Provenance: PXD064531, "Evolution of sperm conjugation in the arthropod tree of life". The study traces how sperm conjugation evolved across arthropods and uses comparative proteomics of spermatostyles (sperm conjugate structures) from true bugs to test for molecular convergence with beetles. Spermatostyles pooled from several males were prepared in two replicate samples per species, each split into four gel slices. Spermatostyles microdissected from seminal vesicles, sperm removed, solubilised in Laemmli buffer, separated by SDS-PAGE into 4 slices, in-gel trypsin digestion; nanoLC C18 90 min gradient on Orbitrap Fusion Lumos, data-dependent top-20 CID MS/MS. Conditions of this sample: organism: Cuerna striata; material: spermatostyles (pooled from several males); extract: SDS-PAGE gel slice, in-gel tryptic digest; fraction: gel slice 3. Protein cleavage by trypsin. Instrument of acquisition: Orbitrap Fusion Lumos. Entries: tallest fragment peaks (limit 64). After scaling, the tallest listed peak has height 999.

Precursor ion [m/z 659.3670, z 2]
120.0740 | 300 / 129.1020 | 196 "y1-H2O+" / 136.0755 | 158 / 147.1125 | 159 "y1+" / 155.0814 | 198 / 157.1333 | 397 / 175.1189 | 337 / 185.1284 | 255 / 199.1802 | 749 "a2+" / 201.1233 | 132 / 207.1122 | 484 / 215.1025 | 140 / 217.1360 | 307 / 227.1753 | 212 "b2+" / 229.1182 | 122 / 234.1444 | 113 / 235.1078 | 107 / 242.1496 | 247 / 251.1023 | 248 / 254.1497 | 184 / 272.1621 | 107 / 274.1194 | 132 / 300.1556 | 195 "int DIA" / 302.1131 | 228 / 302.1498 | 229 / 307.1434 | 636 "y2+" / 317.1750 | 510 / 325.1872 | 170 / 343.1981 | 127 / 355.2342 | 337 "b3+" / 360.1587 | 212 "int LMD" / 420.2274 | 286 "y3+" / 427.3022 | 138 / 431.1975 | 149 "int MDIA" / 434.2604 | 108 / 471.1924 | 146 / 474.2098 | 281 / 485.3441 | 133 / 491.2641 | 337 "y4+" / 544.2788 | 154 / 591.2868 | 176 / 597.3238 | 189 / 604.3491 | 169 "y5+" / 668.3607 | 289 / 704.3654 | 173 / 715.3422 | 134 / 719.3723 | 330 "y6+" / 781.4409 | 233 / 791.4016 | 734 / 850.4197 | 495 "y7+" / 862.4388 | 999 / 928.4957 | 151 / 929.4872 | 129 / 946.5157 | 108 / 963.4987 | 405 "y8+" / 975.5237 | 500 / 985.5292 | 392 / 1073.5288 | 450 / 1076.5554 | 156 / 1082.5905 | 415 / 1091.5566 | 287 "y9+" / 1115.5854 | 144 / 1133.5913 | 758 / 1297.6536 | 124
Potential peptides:
1. LIQLMDIAIC[+57.0215]K (99%)
Theoretical neutral mass: 1316.7196 Da; Error: -0.1 ppm; Explained intensity: 29%; Cleavages seen: 9 of 10; Protein: Letm1 RBD domain-containing protein (g.10864, A0A1B6FDL0); Measured neutral mass: 1316.719 Da; Stretches of unproven order: none
Likely co-fragmented peptide: SFPGFLAYSLSK (2+), giving y2+ 234.1444, b2+ 235.1078, y4+ 434.2604, y5+ 597.3238, y6+ 668.3607, y7+ 781.4409, y9+ 985.5292, y10+ 1082.5905